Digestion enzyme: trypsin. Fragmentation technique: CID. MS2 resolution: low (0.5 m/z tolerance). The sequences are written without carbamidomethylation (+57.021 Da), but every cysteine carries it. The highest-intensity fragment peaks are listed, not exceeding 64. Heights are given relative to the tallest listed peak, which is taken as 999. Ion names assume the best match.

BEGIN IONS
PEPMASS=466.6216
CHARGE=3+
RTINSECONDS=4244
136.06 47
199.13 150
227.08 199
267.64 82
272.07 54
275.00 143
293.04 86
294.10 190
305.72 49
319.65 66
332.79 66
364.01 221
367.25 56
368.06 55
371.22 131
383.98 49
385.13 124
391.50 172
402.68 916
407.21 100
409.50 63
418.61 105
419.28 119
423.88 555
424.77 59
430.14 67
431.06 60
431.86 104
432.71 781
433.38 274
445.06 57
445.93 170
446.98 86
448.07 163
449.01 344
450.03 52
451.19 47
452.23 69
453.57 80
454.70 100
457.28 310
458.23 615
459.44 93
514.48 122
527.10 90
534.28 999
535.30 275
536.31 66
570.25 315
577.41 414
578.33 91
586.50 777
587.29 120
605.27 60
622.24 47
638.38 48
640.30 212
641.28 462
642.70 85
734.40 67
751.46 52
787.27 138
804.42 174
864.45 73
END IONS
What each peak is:
136.06 Imm-Y
199.13 a2+
227.08 b2+
267.64 y4++
272.07 y2+
332.79 b6++
371.22 y3+
419.28 b4-H2O+
423.88 b8-H2O++
431.86 y7++
432.71 b8++
514.48 b9++
534.28 y4+
535.30 y4+ 13C
586.50 y10++
642.70 y11++
734.40 y6+
751.46 b7+
864.45 b8+
Sequence: LLPLVQSIYVPR
Confidence in the match: confident
Mods: none
Calculated monoisotopic mass: 1396.8442 Da
Error: -0.9 ppm
Intensity explained: 39%
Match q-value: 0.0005